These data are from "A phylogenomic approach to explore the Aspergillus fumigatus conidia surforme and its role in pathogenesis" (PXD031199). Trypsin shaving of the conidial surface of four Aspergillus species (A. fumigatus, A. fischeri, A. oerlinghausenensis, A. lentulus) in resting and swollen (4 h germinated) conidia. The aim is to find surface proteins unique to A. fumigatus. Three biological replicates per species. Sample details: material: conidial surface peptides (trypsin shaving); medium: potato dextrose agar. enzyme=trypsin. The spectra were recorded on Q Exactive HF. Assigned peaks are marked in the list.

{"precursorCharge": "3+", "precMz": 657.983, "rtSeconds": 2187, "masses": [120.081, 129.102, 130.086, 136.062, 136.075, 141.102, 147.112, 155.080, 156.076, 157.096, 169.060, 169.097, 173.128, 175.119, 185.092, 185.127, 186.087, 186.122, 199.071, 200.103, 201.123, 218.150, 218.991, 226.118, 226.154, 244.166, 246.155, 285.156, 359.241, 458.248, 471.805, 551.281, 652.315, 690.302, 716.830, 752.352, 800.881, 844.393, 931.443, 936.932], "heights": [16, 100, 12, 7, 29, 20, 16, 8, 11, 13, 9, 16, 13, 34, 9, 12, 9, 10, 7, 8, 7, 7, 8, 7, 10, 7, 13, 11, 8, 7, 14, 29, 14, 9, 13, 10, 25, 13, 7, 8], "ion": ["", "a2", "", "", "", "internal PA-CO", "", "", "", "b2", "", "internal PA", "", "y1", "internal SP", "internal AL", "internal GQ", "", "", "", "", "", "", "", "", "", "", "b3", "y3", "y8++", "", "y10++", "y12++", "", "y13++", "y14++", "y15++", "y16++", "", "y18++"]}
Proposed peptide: VGQSPAESDGEAAEREALR (prob. 0.99)
Molecular formula: C79H130N26O33
Calculated mass: 1970.9294 Da
Intensity explained: 60%
From protein: Uncharacterized protein (CNMCM8927_005946, A0AAN5YWA7)
Location: 152-170
Residues the ladder does not order: S8-D9, G10-E11, A12-E16, A17-L18